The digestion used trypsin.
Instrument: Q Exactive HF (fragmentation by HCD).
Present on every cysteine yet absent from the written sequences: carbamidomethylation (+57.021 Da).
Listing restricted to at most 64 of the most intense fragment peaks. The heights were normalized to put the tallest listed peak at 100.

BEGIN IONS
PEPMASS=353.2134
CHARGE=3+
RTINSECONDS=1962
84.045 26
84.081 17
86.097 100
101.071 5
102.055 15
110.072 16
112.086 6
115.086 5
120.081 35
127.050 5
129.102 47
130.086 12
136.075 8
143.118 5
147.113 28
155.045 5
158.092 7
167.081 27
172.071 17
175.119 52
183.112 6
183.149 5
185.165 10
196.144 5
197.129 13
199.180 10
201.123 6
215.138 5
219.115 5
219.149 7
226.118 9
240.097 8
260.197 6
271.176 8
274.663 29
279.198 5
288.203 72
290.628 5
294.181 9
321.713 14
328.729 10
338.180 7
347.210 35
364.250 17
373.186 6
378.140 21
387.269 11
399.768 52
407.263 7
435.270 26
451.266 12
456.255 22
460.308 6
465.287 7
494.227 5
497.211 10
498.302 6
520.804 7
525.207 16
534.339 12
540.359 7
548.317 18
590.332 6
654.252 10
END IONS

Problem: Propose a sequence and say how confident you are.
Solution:
- QMAAVLLRR (very high, 98%)

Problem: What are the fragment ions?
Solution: y(1) +R (175.12), y(4)(2+) +LLR (279.20), y(5)(2+) +V (328.73), y(6)(2+) +A (364.25), y(7)(2+) +A (399.77), y(8)(2+) +M (465.29), y(1)-17 (158.09), y(4)-17 (540.36), a(1) (101.07), precursor-18(3+) (347.21), immonium Q-17 (84.05), immonium L/I (86.10), immonium R-17 (112.09)

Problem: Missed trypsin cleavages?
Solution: The sequence shows 1: after R8.